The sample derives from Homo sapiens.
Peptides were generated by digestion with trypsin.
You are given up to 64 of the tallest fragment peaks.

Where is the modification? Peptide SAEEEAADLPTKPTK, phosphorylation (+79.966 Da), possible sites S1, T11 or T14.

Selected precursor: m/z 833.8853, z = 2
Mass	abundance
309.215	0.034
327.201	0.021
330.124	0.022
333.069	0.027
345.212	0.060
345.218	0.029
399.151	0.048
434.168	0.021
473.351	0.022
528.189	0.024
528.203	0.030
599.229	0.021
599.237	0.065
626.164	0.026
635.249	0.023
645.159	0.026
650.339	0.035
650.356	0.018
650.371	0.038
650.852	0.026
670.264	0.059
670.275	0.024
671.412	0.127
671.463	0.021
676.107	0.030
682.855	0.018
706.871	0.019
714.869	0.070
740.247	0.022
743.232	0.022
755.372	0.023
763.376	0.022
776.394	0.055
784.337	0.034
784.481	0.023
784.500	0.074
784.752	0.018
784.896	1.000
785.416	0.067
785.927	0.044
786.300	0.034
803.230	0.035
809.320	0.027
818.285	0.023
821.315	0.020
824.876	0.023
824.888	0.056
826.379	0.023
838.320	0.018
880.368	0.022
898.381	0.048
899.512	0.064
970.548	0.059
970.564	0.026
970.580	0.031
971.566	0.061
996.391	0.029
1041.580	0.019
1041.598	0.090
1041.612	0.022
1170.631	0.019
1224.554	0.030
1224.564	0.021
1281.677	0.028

Result: site S1, S[Phospho]AEEEAADLPTKPTK. The evidence from y6 at 671.412, y7 at 784.500 and y10 at 1041.598 fits S1 and not T11. When tested against y6 at 671.412, y7 at 784.500 and y10 at 1041.598, the placement at S1 holds and the placement at T14 does not.

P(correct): 99%
Assigned peaks: precursor-H3PO4++ = 784.896, y6 = 671.412, y10 = 1041.598, y7 = 784.500, y13++ = 714.869, y8 = 899.512, y3 = 345.212, b7-H3PO4 = 670.264, b4-H3PO4 = 399.151, b9-H3PO4 = 898.381, y12++ = 650.339, y12-H2O = 1281.677, y9 = 970.564, b5 = 626.164, b5-H3PO4 = 528.189, precursor-H2O++ = 824.876, b6-H3PO4 = 599.229, y3-H2O = 327.201, b12-H3PO4 = 1224.564, y11 = 1170.631